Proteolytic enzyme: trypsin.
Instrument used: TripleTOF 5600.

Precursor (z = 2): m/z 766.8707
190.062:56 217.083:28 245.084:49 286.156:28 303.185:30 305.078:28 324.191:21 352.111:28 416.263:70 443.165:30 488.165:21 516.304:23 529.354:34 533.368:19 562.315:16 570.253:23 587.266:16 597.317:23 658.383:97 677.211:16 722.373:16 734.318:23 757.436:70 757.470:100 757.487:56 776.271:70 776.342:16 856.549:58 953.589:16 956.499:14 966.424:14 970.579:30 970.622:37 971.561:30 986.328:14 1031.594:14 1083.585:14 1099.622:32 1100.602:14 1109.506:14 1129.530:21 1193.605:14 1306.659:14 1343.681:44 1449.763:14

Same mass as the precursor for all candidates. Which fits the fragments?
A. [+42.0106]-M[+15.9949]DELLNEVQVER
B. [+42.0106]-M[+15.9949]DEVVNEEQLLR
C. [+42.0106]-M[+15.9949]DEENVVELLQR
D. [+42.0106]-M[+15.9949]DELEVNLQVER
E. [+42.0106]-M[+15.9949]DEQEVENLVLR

Answer: C
b and y ions matched to peaks: 3 for A, 5 for B, 12 for C, 3 for D and 4 for E.

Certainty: near certain, 99%
Peak identities: {"y6": 757.47, "y5": 658.38, "y3": 416.26, "b6": 776.27, "y7": 856.55, "b1": 190.06, "y11": 1343.68, "y4": 529.35, "y9": 1099.62, "y8": 970.58, "y2": 303.19, "y2-NH3": 286.16, "b2": 305.08, "int. DEEN": 488.17, "b5": 677.21}